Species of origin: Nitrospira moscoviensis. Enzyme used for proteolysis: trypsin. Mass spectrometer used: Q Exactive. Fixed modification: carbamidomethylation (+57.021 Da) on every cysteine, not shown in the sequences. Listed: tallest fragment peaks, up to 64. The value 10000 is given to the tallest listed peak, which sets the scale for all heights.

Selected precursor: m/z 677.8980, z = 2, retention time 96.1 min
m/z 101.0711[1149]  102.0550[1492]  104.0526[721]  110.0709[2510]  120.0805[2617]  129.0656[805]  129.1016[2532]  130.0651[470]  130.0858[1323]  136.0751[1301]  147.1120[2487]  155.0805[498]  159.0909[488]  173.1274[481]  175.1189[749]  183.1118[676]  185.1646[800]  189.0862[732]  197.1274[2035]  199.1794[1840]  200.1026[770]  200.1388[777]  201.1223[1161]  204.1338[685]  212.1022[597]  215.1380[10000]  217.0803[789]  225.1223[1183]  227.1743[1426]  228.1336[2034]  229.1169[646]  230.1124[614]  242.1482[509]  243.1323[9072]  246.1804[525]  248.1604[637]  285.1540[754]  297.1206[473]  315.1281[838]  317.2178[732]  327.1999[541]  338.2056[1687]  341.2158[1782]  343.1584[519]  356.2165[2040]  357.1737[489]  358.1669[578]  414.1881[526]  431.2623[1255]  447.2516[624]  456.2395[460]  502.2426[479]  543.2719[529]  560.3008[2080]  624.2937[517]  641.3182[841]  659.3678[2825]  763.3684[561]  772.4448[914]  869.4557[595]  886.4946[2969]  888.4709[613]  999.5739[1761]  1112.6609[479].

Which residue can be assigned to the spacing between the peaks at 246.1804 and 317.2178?
Gap: 71.0374 | Match: alanine (A) | Residue mass: 71.0371

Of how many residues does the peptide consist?
It has 12 residues.

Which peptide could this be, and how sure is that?
ELLLNLVENAVK [0.99]

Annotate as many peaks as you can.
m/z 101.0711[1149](?)  102.0550[1492](a1)  104.0526[721](?)  110.0709[2510](?)  120.0805[2617](?)  129.0656[805](?)  129.1016[2532](y1-H2O)  130.0651[470](?)  130.0858[1323](y1-NH3)  136.0751[1301](?)  147.1120[2487](y1)  155.0805[498](?)  159.0909[488](?)  173.1274[481](?)  175.1189[749](?)  183.1118[676](?)  185.1646[800](?)  189.0862[732](?)  197.1274[2035](?)  199.1794[1840](int(LL-CO))  200.1026[770](?)  200.1388[777](int(LN-CO))  201.1223[1161](int(VE-CO))  204.1338[685](?)  212.1022[597](?)  215.1380[10000](a2)  217.0803[789](?)  225.1223[1183](b2-H2O)  227.1743[1426](int(LL))  228.1336[2034](int(LN))  229.1169[646](int(VE))  230.1124[614](?)  242.1482[509](?)  243.1323[9072](b2)  246.1804[525](y2)  248.1604[637](?)  285.1540[754](int(NAV))  297.1206[473](?)  315.1281[838](int(ENA))  317.2178[732](y3)  327.1999[541](int(NLV))  338.2056[1687](b3-H2O)  341.2158[1782](int(LLN))  343.1584[519](int(VEN))  356.2165[2040](b3)  357.1737[489](?)  358.1669[578](?)  414.1881[526](?)  431.2623[1255](y4)  447.2516[624](?)  456.2395[460](int(NLVE))  502.2426[479](?)  543.2719[529](y5-NH3)  560.3008[2080](y5)  624.2937[517](?)  641.3182[841](?)  659.3678[2825](y6)  763.3684[561](?)  772.4448[914](y7)  869.4557[595](?)  886.4946[2969](y8)  888.4709[613](?)  999.5739[1761](y9)  1112.6609[479](y10).

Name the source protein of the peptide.
histidine kinase (cztS, A0A0K2G7R8), residues 359 to 370.

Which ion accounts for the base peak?
The ion a2 gives the peak at m/z 215.1380; it corresponds to the first 2 residues (EL), charge 1+, minus CO.

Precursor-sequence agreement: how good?
The calculated m/z equals 677.9007; accordingly, the error equals -3.9 ppm.